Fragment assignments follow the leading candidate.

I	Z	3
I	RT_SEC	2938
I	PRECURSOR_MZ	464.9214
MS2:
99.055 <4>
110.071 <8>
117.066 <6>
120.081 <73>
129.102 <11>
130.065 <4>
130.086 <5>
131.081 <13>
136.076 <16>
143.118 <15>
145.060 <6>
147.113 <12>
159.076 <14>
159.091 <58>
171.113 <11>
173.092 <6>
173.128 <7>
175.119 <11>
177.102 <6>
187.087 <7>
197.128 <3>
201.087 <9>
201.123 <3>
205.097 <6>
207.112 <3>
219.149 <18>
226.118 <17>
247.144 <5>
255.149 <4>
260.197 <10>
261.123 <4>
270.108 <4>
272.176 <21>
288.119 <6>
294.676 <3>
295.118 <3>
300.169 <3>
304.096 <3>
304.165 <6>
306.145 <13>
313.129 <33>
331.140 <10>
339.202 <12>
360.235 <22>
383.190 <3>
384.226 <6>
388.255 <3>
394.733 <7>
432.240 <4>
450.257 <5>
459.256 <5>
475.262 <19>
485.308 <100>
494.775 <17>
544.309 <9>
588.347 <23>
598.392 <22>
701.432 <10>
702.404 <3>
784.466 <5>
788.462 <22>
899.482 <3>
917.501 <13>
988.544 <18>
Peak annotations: 120.081 -> imm F; 131.081 -> a2+; 159.076 -> b2+; 175.119 -> y1+; 270.108 -> internal AES-H2O; 288.119 -> internal AES; 294.676 -> y5++; 304.165 -> internal GFV; 306.145 -> b3+; 360.235 -> y3+; 394.733 -> y7++; 459.256 -> y8++; 475.262 -> y4+; 494.775 -> y9++; 544.309 -> y10++; 588.347 -> y5+; 701.432 -> y6+; 788.462 -> y7+; 917.501 -> y8+; 988.544 -> y9+
Proposed sequence: TGFVAESLLDGKR (confident, 99%)
Modifications: none | Formula: C61H101N17O20 | Explained intensity: 38% | Backbone bonds with an ion: 10 of 12 | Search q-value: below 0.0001 | Source protein: Uncharacterized protein (SAMN05192540_2270, A0A1H4PHY2)
Likely co-fragmented peptide: GSWIPQIK, 2+, precursor 464.77. Ions: 145.060 -> b2+; 147.113 -> y1+; 260.197 -> y2+; 331.140 -> b3+; 388.255 -> y3+; 485.308 -> y4+; 598.392 -> y5+; 784.466 -> y6+

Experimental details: Origin (species): Maribacter sp. MAR_2009_72. Recorded for this sample: strain: MAR_2009_72 (DSM 29384); material: cells; medium: HaHa_100V with 0.3 g/L casamino acids; treatment: galactose; dose: 2 g/L; time: harvest at OD600 0.25. The digest was prepared with trypsin. Run on Q Exactive HF, fragmented with HCD.